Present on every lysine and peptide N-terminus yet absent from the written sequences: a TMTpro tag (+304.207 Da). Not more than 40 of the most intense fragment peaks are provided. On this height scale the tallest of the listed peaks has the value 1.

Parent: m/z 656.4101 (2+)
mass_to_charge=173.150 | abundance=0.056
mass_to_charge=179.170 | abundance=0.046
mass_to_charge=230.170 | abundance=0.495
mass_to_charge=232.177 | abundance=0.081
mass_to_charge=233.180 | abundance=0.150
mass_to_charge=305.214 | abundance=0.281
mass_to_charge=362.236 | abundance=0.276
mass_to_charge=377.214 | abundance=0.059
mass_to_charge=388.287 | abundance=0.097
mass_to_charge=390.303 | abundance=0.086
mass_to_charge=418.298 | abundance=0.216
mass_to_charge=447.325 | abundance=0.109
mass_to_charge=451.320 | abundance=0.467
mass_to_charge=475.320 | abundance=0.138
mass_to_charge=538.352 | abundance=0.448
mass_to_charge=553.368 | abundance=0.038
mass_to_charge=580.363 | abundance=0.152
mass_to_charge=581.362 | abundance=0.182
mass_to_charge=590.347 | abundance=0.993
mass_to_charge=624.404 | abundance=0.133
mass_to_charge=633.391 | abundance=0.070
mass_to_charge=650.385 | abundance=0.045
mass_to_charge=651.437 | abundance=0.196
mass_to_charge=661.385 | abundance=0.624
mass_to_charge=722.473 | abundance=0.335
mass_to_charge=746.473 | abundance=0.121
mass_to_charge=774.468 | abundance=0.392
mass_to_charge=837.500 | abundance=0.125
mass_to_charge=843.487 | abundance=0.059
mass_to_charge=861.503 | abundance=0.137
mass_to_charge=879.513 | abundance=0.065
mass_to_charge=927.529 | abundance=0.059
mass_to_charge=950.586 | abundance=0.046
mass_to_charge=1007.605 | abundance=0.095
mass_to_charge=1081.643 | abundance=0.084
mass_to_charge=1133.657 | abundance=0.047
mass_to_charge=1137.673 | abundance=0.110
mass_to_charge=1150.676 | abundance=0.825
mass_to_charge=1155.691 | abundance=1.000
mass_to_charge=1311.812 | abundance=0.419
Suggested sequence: GLDALSK
Confidence in the match: confident, 99%
Molecular formula: C46[13C]14H104N10[15N]4O17
Theoretical neutral mass: 1310.8055 Da
Matched intensity: 56%
Protein's organism: Homo sapiens
Neutral mass: 1310.806 Da
Peak identities:
| m/z | ion |
|---|---|
| 305.214 | intact tag |
| 362.236 | b1+ |
| 447.325 | a2+ |
| 451.320 | y1+ |
| 475.320 | b2+ |
| 538.352 | y2+ |
| 590.347 | b3+ |
| 633.391 | a4+ |
| 651.437 | y3+ |
| 661.385 | b4+ |
| 722.473 | y4+ |
| 746.473 | a5+ |
| 774.468 | b5+ |
| 837.500 | y5+ |
| 843.487 | b6-H2O+ |
| 861.503 | b6+ |
| 950.586 | y6+ |
| 1311.812 | parent+ |

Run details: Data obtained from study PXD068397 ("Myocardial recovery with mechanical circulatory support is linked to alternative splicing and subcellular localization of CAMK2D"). The sample comes from Homo sapiens. The digesting enzyme was trypsin. MS/MS acquired on Q Exactive HF-X. Where isotope peaks gave a fragment's charge, it was converted to its singly charged m/z.